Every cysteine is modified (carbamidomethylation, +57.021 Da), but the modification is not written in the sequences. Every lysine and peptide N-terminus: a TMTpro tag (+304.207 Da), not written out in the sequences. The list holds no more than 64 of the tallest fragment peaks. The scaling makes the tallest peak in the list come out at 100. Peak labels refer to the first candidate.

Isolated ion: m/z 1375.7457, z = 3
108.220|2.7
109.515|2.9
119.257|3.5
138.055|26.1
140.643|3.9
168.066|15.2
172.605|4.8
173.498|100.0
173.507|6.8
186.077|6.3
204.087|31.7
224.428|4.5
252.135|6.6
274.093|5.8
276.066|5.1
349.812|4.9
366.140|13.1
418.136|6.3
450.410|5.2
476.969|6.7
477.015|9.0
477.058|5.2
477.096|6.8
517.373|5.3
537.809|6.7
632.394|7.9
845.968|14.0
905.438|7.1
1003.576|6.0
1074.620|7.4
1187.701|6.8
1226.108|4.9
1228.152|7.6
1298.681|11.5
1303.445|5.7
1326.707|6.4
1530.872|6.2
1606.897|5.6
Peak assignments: 1326.707 y12; 845.968 y16++; 517.373 b2; 632.394 b3; 1003.576 b7; 1074.620 b8; 1187.701 b9; 1530.872 b12
Peptide candidates:
1) VLDLSGNALETLPPGEGLGPAEPPGLPQLQSLNLSGNR: 60%
2) anything else: 40%
Measured neutral mass: 4124.215 Da

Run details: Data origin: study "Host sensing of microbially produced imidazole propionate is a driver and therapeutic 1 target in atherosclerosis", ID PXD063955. In terms of species, the sample is from Mus musculus. Cleavage enzyme: trypsin. MS instrument: Orbitrap Fusion | fragmentation: HCD.